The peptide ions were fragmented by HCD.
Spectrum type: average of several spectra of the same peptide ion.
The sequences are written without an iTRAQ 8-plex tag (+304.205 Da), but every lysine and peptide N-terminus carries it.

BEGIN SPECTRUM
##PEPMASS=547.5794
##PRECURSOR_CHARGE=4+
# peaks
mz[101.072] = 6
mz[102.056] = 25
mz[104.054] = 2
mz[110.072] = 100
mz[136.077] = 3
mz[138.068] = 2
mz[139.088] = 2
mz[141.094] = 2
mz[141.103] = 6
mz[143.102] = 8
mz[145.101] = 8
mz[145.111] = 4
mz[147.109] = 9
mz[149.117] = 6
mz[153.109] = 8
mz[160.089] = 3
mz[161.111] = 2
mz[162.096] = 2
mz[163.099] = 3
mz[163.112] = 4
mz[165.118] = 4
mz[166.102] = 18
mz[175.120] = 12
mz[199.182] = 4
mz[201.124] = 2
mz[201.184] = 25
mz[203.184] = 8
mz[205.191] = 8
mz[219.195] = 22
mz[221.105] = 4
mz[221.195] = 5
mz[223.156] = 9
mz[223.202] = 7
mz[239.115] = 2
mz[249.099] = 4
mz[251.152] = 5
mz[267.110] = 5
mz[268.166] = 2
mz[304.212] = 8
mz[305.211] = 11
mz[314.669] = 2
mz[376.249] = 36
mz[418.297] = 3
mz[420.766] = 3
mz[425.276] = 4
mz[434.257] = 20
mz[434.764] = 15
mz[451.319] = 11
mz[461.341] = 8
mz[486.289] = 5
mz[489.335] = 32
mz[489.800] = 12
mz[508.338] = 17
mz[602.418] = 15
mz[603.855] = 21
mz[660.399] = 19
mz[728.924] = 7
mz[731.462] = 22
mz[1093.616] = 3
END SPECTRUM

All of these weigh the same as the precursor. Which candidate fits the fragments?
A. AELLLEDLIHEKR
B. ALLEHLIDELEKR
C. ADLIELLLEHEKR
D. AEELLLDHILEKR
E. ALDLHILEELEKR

B, peptide ALLEHLIDELEKR. Matching b and y ions: 6 for A, 14 for B, 3 for C, 4 for D and 6 for E.

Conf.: 99%
Explained peaks: H immonium at 110.072; b1+ at 376.249; b2+ at 489.335; E immonium at 102.056; b4+ at 731.462; y7++ at 603.855; y8++ at 660.399; b5++ at 434.764; b3+ at 602.418; y1+ at 175.120; y5++ at 489.800; tag ion at 305.211; HL-CO internal at 223.156; a2+ at 461.341; y2++ at 304.212; y9++ at 728.924; EH internal at 267.110; HL internal at 251.152; y9+++ at 486.289; EH-H2O internal at 249.099; y4++ at 425.276; y6+ at 1093.616; EH-CO internal at 239.115